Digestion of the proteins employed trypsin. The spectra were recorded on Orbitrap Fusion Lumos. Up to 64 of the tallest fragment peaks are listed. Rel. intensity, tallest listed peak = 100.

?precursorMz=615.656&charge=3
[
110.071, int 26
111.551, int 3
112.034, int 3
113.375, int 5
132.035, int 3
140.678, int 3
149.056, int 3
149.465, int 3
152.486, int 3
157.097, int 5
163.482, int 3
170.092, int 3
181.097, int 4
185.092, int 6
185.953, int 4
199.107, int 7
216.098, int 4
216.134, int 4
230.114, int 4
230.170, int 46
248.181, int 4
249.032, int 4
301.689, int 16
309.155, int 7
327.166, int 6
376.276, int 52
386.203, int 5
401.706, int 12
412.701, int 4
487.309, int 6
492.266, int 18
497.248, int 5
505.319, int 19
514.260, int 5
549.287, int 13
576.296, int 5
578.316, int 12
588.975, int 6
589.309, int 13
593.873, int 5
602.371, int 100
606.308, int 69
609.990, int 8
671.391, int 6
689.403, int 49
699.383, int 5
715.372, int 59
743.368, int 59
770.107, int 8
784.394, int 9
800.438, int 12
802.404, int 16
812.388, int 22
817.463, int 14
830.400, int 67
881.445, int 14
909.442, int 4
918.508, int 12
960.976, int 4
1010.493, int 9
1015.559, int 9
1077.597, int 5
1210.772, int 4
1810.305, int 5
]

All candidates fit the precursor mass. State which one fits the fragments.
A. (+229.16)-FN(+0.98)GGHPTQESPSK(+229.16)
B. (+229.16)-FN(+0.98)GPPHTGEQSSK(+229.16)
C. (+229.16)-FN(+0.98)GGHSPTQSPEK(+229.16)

Result: C, (+229.16)-FN(+0.98)GGHSPTQSPEK(+229.16). Tally of matched b and y ions: 5 for A, 3 for B and 13 for C.

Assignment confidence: confident, 98%
Explained peaks:
376.276	y1
505.319	y2
602.371	y3
301.689	y3++
689.403	y4
817.463	y5
918.508	y6
1015.559	y7
492.266	b2
549.287	b3
606.308	b4
743.368	b5
830.400	b6
487.309	y2-H2O
671.391	y4-H2O
800.438	y5-NH3
812.388	b6-H2O
909.442	b7-H2O
1010.493	b8-H2O
578.316	a4
715.372	a5
802.404	a6
157.097	internal-SP-CO
181.097	internal-PT-H2O
185.092	internal-SP
199.107	internal-PT
216.098	internal-QS
230.114	internal-TQ
309.155	internal-PTQ-H2O
327.166	internal-PTQ
110.071	immonium H
230.170	intact tag